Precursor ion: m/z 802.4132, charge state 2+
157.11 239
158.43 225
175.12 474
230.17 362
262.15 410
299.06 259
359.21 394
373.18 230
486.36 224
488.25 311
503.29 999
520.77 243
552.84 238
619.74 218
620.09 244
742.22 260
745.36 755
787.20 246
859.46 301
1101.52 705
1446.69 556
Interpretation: (+229.16)-EEQELQDIQSR
Posterior probability: 99%
Other candidates: none in contention
Theoretical neutral mass: 1602.8052 Da
Error: +4.1 ppm
Intensity explained: 66%
Protein's organism: Mus musculus
Residues whose order the peaks leave open: Q3-E4, L5-D7, I8-Q9
Interpreted peaks:
y1-H2O 157.11
y1 175.12
tag ion 230.17
y2 262.15
b1 359.21
y3-NH3 373.18
b2 488.25
y4 503.29
b4 745.36
y7 859.46
b7 1101.52

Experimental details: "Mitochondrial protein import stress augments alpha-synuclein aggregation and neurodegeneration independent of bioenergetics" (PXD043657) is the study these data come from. Source organism: Mus musculus. Recorded for this sample: material: spinal cord, Triton X-100 insoluble fraction; extract: 0.5% Triton X-100 insoluble fraction. Enzyme used for proteolysis: trypsin. Instrument | Orbitrap Fusion Lumos.